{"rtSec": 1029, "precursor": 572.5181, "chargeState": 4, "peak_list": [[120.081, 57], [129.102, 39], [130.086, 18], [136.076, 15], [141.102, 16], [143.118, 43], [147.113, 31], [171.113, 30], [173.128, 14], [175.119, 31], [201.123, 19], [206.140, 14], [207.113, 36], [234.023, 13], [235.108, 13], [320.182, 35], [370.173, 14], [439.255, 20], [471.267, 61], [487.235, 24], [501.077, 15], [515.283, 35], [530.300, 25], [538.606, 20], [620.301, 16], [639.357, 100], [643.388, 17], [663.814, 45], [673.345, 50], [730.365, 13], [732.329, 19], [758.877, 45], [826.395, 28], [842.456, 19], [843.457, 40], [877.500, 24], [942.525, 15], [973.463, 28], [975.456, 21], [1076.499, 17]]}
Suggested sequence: QMEKDETVSDC(+57.02)SPHIANIGR
Est. probability: 0.90
PTMs: carbamidomethylation on C11
Elemental formula: C92H151N29O35S2
Share of listed intensity explained: 16%
Cleavages seen: 6 of 19
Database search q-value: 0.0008
Organism: Homo sapiens
Precursor neutral mass: 2286.043 Da
Order not fixed by the main ion series: Q1-V8, D10-S12, P13-H14, A16-G19
Identified fragments: 175.119: y1, 439.255: y8 2+, 530.300: y5, 620.301: y11 2+, 643.388: y6, 663.814: y12 2+, 877.500: y8

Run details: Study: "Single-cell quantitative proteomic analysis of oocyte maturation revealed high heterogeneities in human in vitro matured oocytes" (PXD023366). Organism: Homo sapiens. Sample details: material: oocyte (single cell); time: germinal vesicle stage; treatment: none (immature). Proteins were digested with trypsin. Spectra were recorded on Q Exactive HF using HCD fragmentation.